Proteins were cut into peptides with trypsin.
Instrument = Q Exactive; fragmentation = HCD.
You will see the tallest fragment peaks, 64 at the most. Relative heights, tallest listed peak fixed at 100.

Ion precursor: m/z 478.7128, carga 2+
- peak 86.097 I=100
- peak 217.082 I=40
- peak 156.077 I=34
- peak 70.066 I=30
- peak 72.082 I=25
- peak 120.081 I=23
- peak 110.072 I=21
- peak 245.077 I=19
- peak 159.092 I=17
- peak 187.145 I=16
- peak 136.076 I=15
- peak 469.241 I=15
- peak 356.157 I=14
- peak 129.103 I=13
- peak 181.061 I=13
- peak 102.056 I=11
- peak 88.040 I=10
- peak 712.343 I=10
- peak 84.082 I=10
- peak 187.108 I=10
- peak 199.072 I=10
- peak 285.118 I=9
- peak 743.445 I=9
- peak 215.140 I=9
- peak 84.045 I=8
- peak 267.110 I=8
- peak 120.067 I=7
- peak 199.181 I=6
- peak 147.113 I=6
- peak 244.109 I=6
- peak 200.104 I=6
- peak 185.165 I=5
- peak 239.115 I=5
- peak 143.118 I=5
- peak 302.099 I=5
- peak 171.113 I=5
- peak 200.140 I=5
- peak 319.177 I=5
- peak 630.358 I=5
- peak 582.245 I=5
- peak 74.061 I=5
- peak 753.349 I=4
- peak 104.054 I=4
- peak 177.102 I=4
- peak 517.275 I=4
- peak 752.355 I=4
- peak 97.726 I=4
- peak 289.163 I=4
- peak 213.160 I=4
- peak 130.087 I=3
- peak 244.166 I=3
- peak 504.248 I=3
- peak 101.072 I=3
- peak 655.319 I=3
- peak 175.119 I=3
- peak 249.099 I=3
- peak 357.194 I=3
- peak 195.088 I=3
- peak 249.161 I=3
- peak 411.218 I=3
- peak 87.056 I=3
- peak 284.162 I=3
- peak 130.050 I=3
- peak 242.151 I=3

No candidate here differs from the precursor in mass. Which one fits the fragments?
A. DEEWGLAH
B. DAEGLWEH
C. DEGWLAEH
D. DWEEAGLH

Candidate C.

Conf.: very high, 99%
Assigned peaks: y1 = 156.077; y2 = 285.118; y3 = 356.157; y4 = 469.241; y5 = 655.319; y6 = 712.343; b2 = 245.077; b3 = 302.099; y2-H2O = 267.110; a1 = 88.040; a2 = 217.082; int(GW) = 244.109; int(GWL) = 357.194; E-H2O immonium = 84.045; L/I immonium = 86.097; E immonium = 102.056; H immonium = 110.072; W immonium = 159.092